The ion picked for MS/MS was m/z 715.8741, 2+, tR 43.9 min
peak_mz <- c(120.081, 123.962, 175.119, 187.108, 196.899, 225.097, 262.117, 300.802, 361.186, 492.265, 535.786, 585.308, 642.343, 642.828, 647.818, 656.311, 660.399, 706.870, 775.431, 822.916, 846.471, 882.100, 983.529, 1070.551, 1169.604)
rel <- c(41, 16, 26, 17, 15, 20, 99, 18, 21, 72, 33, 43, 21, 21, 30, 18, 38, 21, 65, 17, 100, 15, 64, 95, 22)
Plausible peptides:
1. FNVSHADITTVAR	0.99
Mass error: +1.6 ppm; Cleavages seen: 8 of 12; Measured neutral mass: 1429.734 Da; Residues the ladder does not order: I8-A12
Marked peaks: 175.119 -> y1, 660.399 -> y6, 775.431 -> y7, 846.471 -> y8, 983.529 -> y9, 492.265 -> y9^2+, 1070.551 -> y10, 535.786 -> y10^2+, 1169.604 -> y11, 585.308 -> y11^2+, 642.343 -> y12^2+, 262.117 -> b2, 361.186 -> b3, 656.311 -> b6, 706.870 -> parent-18^2+, 187.108 -> internal-VS, 225.097 -> internal-SH, 120.081 -> immonium F

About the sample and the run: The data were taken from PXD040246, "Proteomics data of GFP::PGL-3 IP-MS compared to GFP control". The sample analysed here came from Caenorhabditis elegans. Recorded for this sample: material: embryos; treatment: heat stress (26 °C); extract: GFP-Trap immunoprecipitation. The peptides come from proteins digested with trypsin. Instrument used: Orbitrap Exploris 480. Fragmentation used: HCD.